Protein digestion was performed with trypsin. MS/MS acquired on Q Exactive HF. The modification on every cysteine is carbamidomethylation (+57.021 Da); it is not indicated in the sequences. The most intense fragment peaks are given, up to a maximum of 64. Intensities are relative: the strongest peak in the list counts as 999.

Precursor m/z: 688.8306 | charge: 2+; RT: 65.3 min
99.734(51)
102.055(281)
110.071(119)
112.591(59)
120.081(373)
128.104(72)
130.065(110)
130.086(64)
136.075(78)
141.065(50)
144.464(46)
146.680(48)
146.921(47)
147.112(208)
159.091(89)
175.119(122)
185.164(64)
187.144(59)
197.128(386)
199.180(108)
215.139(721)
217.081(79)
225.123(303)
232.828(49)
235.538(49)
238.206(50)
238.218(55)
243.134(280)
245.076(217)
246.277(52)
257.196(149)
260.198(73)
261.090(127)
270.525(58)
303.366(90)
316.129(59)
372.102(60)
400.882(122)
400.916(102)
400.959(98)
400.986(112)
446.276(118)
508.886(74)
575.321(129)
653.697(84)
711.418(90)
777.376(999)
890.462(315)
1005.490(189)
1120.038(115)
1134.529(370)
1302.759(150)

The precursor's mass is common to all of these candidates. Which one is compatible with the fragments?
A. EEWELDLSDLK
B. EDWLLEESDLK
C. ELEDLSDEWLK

C, namely ELEDLSDEWLK.

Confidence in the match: 0.99
Fragment assignments: 777.38 -> y6, 215.14 -> a2, 1134.53 -> y9, 890.46 -> y7, 225.12 -> b2-H2O, 102.06 -> a1, 243.13 -> b2, 245.08 -> int(ED), 147.11 -> y1, 1005.49 -> y8, 575.32 -> y4, 446.28 -> y3, 159.09 -> imm W, 217.08 -> int(ED-CO), 260.20 -> y2, 130.09 -> y1-NH3, 316.13 -> int(EW)